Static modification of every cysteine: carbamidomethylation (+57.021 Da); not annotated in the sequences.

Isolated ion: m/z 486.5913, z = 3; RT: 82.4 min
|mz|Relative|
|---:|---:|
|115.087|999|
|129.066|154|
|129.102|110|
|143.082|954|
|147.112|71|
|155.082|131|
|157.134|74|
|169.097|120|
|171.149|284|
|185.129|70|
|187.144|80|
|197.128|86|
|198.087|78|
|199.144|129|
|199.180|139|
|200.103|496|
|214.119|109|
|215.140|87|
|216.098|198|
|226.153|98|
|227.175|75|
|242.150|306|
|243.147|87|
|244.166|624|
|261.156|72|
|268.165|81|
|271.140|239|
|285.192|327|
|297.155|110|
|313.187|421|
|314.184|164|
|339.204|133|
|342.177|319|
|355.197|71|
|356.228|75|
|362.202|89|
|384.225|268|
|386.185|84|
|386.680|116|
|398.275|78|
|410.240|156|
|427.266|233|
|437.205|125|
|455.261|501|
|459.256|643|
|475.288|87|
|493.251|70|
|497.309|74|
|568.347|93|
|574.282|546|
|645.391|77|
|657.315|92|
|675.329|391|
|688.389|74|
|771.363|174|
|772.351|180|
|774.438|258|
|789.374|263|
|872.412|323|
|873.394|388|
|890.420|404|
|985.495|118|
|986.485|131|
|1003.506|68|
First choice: AAAGALITNTN[Deamidated]SQPK (prob. 99%)
PTMs: deamidation on N11
Elemental formula: C61H104N18O23
Theoretical neutral mass: 1456.7522 Da
Backbone bonds with an ion: 12 of 14
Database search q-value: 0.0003
Measured neutral mass: 1456.752 Da
Peak annotations:
- a2, 115.087
- int(AG), 129.066
- y1-H2O, 129.102
- b2, 143.082
- y1, 147.112
- int(AL-CO), 157.134
- int(AL), 185.129
- int(IT-CO), 187.144
- int(IT-H2O), 197.128
- int(TN-H2O), 198.087
- int(LI-CO), 199.180
- int(AAG), 200.103
- b3, 214.119
- int(IT), 215.140
- int(TN), 216.098
- y2-H2O, 226.153
- int(LI), 227.175
- int(GAL), 242.150
- a4, 243.147
- y2, 244.166
- b4, 271.140
- int(AGAL), 313.187
- a5, 314.184
- b5, 342.177
- y3-NH3, 355.197
- y7-H2O^2, 386.185
- y7-NH3^2, 386.680
- a6, 427.266
- y8-NH3^2, 437.205
- b6, 455.261
- y4, 459.256
- y9-H2O^2, 493.251
- b7, 568.347
- y5, 574.282
- y6-H2O, 657.315
- y6, 675.329
- y7-H2O, 771.363
- y7-NH3, 772.351
- y7, 789.374
- y8-H2O, 872.412
- y8-NH3, 873.394
- y8, 890.420
- y9-H2O, 985.495
- y9-NH3, 986.485
- y9, 1003.506

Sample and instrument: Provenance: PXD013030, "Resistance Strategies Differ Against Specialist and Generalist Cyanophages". Conditions of this sample: organism: Synechococcus; treatment: cyanophage infection. Digested with trypsin. The peptide ions were fragmented by HCD; the mass spectrometer was Q Exactive.